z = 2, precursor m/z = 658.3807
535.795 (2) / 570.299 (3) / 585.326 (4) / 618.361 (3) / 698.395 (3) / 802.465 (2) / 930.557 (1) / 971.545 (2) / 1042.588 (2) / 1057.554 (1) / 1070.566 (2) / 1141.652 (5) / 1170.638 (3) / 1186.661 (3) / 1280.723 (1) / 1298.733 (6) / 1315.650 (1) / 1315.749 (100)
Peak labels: 618.361 is y6, 570.299 is b5, 698.395 is b6, 1070.566 is b10, 535.795 is b10++, 585.326 is b11++, 1315.749 is parent
Possible peptides: {"GNRLEKPGFAVK": 0.90}
Modifications: none | Monoisotopic mass: 1314.7408 Da | Precursor error: +4.6 ppm | Bond coverage: 4 of 11 | Measured neutral mass: 1314.747 Da | Residues whose order the peaks leave open: G1-E5, P7-A10

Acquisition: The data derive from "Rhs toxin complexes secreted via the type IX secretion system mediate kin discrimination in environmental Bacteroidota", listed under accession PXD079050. Origin (species): Chryseobacterium nematophagum. Conditions of this sample: material: culture supernatant (secreted proteins); time: overnight culture; extract: TCA precipitation. Enzyme used for proteolysis: trypsin. Instrument | timsTOF HT.